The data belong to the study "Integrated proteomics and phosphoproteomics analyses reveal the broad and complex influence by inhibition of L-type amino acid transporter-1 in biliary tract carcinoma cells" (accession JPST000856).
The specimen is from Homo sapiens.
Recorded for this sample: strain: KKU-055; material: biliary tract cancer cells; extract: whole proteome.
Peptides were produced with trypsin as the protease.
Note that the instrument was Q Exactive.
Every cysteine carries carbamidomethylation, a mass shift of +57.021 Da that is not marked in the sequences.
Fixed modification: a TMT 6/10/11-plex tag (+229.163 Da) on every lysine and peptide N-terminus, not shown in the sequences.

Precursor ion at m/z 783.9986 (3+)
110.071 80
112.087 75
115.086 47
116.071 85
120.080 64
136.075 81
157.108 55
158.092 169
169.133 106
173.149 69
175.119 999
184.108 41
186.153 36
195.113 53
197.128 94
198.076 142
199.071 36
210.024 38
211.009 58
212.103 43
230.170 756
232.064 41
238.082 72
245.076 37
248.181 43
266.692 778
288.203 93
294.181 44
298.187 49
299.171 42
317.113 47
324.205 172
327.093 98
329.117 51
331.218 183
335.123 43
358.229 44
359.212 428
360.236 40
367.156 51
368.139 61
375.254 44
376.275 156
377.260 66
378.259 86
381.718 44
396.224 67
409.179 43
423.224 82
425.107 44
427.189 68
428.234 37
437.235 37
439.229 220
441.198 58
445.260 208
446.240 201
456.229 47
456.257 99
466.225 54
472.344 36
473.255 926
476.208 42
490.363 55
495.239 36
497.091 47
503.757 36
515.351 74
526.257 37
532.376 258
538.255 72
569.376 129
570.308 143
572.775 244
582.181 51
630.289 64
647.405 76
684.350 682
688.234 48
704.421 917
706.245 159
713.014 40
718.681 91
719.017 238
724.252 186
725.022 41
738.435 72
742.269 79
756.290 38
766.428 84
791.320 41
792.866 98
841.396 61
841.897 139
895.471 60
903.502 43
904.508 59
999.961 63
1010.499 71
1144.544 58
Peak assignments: 175.119 y1 +R | 532.376 y2 +K | 266.692 y2++ | 647.405 y3 +D | 324.205 y3++ | 381.718 y4++ +D | 446.240 y5++ +E | 503.757 y6++ +D | 359.212 b1 +E | 473.255 b2 +N | 570.308 b3 +P | 766.428 b5 +PV | 895.471 b6 +E | 1010.499 b7 +D | 157.108 y1-H2O | 158.092 y1-NH3 | 515.351 y2-NH3 | 437.235 y5-H2O++ | 495.239 y6-NH3++ | 456.229 b2-NH3 | 331.218 a1 | 445.260 a2 | 738.435 a5 | 294.181 internal-PPV | 423.224 internal-PPVE | 441.198 internal-PVED | 112.087 imm. R-NH3 | 230.170 intact tag
Putative IDs:
* ENPPVEDS[+79.9663]S[+79.9663]DEDDKR (firm, 99%)
Modified residues: phosphorylation on S8 and phosphorylation on S9
Chemical formula: C84[13C]8H148N22[15N]2O43P2
Theoretical neutral mass: 2348.9816 Da
Precursor error: -3.3 ppm
From protein: Dolichyl-diphosphooligosaccharide--protein glycosyltransferase subunit STT3B (STT3B, Q8TCJ2)
Order not shown by the fragments: P4-V5